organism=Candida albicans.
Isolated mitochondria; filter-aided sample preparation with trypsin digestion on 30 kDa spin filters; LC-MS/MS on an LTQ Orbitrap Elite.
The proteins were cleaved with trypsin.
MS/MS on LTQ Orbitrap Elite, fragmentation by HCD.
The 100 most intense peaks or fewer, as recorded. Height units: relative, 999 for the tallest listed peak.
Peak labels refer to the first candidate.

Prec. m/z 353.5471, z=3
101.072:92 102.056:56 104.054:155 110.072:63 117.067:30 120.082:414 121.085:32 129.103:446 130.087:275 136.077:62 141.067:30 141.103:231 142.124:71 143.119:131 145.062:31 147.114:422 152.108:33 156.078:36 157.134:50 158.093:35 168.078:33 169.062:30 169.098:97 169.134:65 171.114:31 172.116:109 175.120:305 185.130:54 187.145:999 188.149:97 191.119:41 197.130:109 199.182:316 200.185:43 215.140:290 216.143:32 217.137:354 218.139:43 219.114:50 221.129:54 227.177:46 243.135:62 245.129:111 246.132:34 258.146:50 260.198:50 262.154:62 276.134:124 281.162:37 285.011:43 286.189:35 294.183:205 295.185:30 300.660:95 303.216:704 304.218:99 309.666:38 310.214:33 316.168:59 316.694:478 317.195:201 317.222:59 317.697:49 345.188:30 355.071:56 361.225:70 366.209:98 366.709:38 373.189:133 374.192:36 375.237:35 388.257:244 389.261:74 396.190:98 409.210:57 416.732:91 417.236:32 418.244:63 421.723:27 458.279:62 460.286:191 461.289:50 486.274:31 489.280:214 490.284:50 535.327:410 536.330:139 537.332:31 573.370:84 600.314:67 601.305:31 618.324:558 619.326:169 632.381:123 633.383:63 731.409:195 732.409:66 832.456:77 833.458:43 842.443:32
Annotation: 175.120 y1 +R, 303.216 y2 +K, 418.244 y3 +D, 489.280 y4 +A, 618.324 y5 +E, 309.666 y5²⁺, 731.409 y6 +L, 366.209 y6²⁺, 832.456 y7 +T, 416.732 y7²⁺, 227.177 b2 +LL, 158.093 y1-NH3, 286.189 y2-NH3, 600.314 y5-H2O, 300.660 y5-H2O²⁺, 310.214 b3-H2O, 199.182 a2, 102.056 imm. E, 200.185 a2 isotope, 304.218 y2 isotope, 366.709 y6²⁺ isotope, 417.236 y7²⁺ isotope, 490.284 y4 isotope, 619.326 y5 isotope, 732.409 y6 isotope, 833.458 y7 isotope
Suggested sequence: LLTLEADKR
Estimated probability: 0.99
PTMs: none
Formula: C46H83N13O15
Monoisotopic mass: 1057.6132 Da
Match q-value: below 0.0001
Organism: Candida albicans
Measured neutral mass: 1057.619 Da
Apparently also in the isolation window: APFAGIK, 2+, precursor 352.21. Ions: 147.114 y1, 169.098 b2, 260.198 y2, 316.168 b3, 317.222 y3, 388.257 y4, 535.327 y5, 632.381 y6